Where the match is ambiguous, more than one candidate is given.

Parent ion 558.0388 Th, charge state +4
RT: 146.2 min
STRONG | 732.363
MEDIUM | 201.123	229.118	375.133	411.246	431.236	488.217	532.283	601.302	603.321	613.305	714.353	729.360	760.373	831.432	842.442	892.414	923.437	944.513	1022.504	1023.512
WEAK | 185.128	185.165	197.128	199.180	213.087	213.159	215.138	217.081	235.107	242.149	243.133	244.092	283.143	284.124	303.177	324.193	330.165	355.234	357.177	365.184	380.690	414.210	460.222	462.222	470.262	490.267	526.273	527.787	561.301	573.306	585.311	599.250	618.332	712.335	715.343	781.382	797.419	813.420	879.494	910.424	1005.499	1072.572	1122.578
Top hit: AIIETHLNDSLVYFSDHVR
ID confidence: 0.90
Modified residues: none | Elemental formula: C100H153N27O31 | Calculated mass: 2228.1226 Da | Precursor error: +1.6 ppm | Matched intensity: 18% | Bonds covered: 7 of 18 | Precursor neutral mass: 2228.126 Da | Stretches of unproven order: A1-I2, I3-L11, H17-R19
Assignments: 185.128 b2+; 380.690 y6++; 411.246 y3+; 462.222 y7++; 526.273 y4+; 613.305 y5+; 760.373 y6+; 923.437 y7+; 1022.504 y8+
Another precursor seems to contribute: MDQLIQLVEATQQR (3+, m/z 558.29): 303.177 y2+; 375.133 b3+; 431.236 y3+; 488.217 b4+; 532.283 y4+; 601.302 b5+; 603.321 y5+; 729.360 b6+; 732.363 y6+; 831.432 y7+; 842.442 b7+; 944.513 y8+; 1072.572 y9+

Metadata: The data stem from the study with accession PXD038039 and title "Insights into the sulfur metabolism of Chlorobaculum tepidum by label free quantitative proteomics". The sample was sourced from Chlorobaculum tepidum TLS. Sample conditions: material: whole cell lysate; time: 20 hours post incubation. Enzyme used for proteolysis: trypsin. The spectra were recorded with HCD fragmentation.